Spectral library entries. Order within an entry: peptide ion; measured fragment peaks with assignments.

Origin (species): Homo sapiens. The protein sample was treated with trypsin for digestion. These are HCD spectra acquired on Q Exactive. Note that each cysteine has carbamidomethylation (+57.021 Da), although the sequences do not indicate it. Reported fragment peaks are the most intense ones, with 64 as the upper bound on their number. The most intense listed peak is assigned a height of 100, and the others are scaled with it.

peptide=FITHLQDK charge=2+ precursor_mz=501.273
110.07 23 imm. H
120.08 100 imm. F
129.10 13 y1-H2O
130.09 10 y1-NH3
131.12 2
136.08 2
138.07 1
147.11 13 y1
166.06 2
167.09 4
178.13 1
187.14 1 IT-CO internal
193.11 2
195.09 6
211.12 3 TH-CO internal
212.12 2
215.14 1 IT internal
221.10 3 TH-H2O internal
222.09 3
223.16 5 HL-CO internal
225.82 3
226.08 2
226.12 2
233.16 59 a2
239.11 25 TH internal
242.15 3 LQ internal
244.09 3 QD internal
244.13 2 y2-H2O
251.15 7 HL internal
261.16 15 b2
262.14 11 y2
290.16 1
308.17 1
320.67 6 y5²⁺
334.19 4 ITH-H2O internal
352.20 16 ITH internal
354.18 1
357.17 2 LQD internal
361.20 3
362.20 4 b3
369.22 1
371.20 18 y6²⁺
372.19 7 y3-H2O
373.17 9 y3-NH3
379.21 1 HLQ internal
390.20 7 y3
407.20 1
427.74 5 y7²⁺
453.26 1
468.25 1
471.27 2 a4
480.25 4 THLQ internal
492.27 8 p-H2O²⁺
494.23 4 HLQD internal
499.27 3 b4
584.36 1 a5
595.28 5
612.35 2 b5
640.34 14 y5
723.37 3 b6-NH3
740.41 2 b6
741.39 49 y6
854.47 4 y7
855.44 5 b7
Match probability: 0.99

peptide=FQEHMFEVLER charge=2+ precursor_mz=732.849
110.07 68 imm. H
112.09 8 imm. R-NH3
115.09 8
120.08 100 imm. F
129.07 7
129.10 18
130.09 10
133.04 6
136.08 60
147.11 13
157.13 13
158.09 8 y1-NH3
159.09 10
165.10 26
173.13 10
175.12 41 y1
181.10 6
183.15 23
185.13 8
193.11 8
201.12 11
211.14 18
215.14 7 LE-CO internal
219.11 12
221.10 9
222.15 6
225.83 31
239.11 7
240.10 6
240.16 6
243.13 6 LE internal
249.10 12
251.12 17 MF-CO internal
257.12 6
267.11 23
276.13 16 b2
277.12 6
279.12 7 MF internal
282.18 10
295.11 7
304.16 6 y2
339.20 10
357.16 6
398.16 8
408.16 6 MFE internal
417.24 9 y3
474.73 8
516.32 11 y4
530.77 6 y8²⁺
542.23 6 b4
609.32 6
639.81 6
640.31 9
645.35 10 y5
792.42 32 y6
844.44 6
878.46 6
923.46 31 y7
948.46 7
949.44 8
951.47 8
1060.51 18 y8
1061.54 11
1189.56 19 y9
Match probability: 0.99

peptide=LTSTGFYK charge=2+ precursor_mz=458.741
116.07 3
120.08 28 imm. F
125.11 9
129.10 19 y1-H2O
130.09 13 y1-NH3
136.08 27 imm. Y
142.12 28
143.08 4
147.11 23 y1
152.11 15
159.08 2 TG internal
161.09 6 TS-CO internal
169.13 8
171.08 10 TS-H2O internal
177.10 5 GF-CO internal
187.14 54 a2
189.09 7 TS internal
197.13 10 b2-H2O
205.10 2 GF internal
210.09 2
215.14 44 b2
225.83 1
228.10 12 STG-H2O internal
246.11 4 STG internal
254.11 1
272.12 1
283.14 4
284.16 4 b3-H2O
291.13 2
292.17 4 y2-H2O
306.14 4 TGF internal
310.18 24 y2
311.14 3
329.15 3
339.13 2
342.67 2 y6-H2O²⁺
347.17 2
357.15 1
365.18 7
375.17 1
384.19 4
393.18 4 STGF internal
402.20 2 y7²⁺
430.21 2
431.73 1
432.22 1
440.73 18
449.74 18 p-H2O²⁺
466.23 2
476.21 2
494.22 1
514.26 12 y4
528.25 2
556.24 1
615.31 12 y5
649.30 1
666.32 1
684.33 4 y6-H2O
702.34 100 y6
767.37 5
785.38 4 y7-H2O
803.39 48 y7
813.38 7
Match probability: 0.99

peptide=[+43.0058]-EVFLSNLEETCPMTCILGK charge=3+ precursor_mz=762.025
116.02 3
119.08 9
120.08 26 imm. F
129.10 6 y1-H2O
130.09 3 y1-NH3
133.04 25 imm. C(cam)
145.06 24 a1
147.11 6 y1
153.10 5
173.06 100 b1
186.12 3 y2-H2O
200.14 3 NL-CO internal
201.10 6 PM-CO internal
201.12 3 LS internal
202.08 12 SN internal
204.13 27 y2
219.15 4 VF-CO internal
225.82 9
228.13 3 NL internal
229.10 6 PM internal
233.16 6 FL-CO internal
243.13 4 LE internal
244.13 6 a2
246.13 5 CI-CO internal
247.15 4 VF internal
259.09 3 EE internal
261.16 4 FL internal
262.09 9 TC internal
272.12 66 b2
274.12 3 CI internal
312.14 3
315.17 8 LSN internal
317.22 12 y3
330.14 7
375.17 3 TCI internal
391.20 3 a3
399.17 4
419.19 34 b3
430.30 5 y4
460.24 23 y8²⁺
472.17 4
490.18 9 TCPM internal
532.28 16 b4
540.26 9 y9²⁺
590.33 7 y5
603.27 7 PMTCI internal
619.32 4 b5
656.29 3
691.38 11 y6
716.35 5 PMTCIL internal
822.42 5 y7
833.39 3 y14²⁺
846.43 10 b7
876.90 6 y15²⁺
877.89 3
919.47 67 y8
933.45 8 y16²⁺
1006.98 8 y17²⁺
1056.51 3 y18²⁺
1057.00 3
1079.50 11 y9
1180.55 8 y10
1309.60 6 y11
1438.64 5 y12
Match probability: 0.90